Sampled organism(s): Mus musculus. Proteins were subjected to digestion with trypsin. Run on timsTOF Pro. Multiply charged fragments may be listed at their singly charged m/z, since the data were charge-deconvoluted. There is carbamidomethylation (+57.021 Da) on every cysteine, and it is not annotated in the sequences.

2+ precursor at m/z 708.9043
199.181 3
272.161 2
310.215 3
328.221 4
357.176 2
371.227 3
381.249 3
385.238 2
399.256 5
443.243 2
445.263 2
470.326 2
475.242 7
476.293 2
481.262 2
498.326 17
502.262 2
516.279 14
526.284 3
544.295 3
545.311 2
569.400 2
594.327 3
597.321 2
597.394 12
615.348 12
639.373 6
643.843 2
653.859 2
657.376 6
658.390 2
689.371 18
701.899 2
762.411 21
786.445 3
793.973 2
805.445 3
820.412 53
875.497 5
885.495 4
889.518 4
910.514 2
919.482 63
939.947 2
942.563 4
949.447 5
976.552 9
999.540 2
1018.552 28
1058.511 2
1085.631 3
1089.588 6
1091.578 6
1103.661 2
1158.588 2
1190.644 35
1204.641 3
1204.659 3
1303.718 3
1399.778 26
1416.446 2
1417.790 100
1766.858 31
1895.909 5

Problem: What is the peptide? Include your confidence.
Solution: LITAVVMK[hydroxyisobutyryl]NWR
Confidence: 0.90
Other possibilities: none close

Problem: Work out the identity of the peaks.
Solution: 199.181: a2, 272.161: int TAV, 310.215: b3-H2O, 328.221: b3, 371.227: int TAVV, 381.249: b4-H2O, 399.256: b4, 475.242: y3, 498.326: b5, 569.400: a6, 597.394: b6, 643.843: y10-NH3^2, 689.371: y4, 820.412: y5, 919.482: y6, 942.563: b8, 1018.552: y7, 1089.588: y8, 1190.644: y9, 1303.718: y10

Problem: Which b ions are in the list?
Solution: b3, b4, b5, b6 and b8.

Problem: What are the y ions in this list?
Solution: y3, y4, y5, y6, y7, y8, y9 and y10.

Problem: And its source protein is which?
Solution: Protein transport protein Sec31A (Sec31a, Q3UPL0), residues 627 to 637.

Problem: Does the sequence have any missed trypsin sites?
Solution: Zero.